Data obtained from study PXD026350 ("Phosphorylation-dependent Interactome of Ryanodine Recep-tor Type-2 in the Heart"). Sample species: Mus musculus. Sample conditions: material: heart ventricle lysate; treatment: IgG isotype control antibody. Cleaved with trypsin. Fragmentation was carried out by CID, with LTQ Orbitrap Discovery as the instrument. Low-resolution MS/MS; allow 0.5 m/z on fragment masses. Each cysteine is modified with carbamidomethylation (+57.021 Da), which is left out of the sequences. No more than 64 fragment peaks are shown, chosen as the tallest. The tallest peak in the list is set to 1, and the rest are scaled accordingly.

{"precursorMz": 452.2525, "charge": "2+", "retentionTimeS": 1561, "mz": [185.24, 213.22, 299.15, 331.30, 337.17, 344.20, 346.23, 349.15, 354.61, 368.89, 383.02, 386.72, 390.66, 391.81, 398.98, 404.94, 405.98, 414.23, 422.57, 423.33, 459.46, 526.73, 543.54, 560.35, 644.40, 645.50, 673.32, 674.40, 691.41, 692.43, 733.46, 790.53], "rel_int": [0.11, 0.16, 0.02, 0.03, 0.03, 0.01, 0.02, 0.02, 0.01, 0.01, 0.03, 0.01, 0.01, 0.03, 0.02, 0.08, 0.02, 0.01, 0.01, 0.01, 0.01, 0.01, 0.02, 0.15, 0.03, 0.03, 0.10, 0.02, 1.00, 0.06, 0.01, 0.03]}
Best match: IVMTQSPK (high, 99%)
PTMs: none
Theoretical neutral mass: 902.4895 Da
Bond coverage: 4 of 7
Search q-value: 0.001
Order not fixed by the main ion series: T4-Q5, S6-K8
Peak identities: 185.24: a2; 213.22: b2; 331.30: y3; 346.23: y6^2; 560.35: y5; 673.32: y6-18; 691.41: y6; 692.43: y6+i; 790.53: y7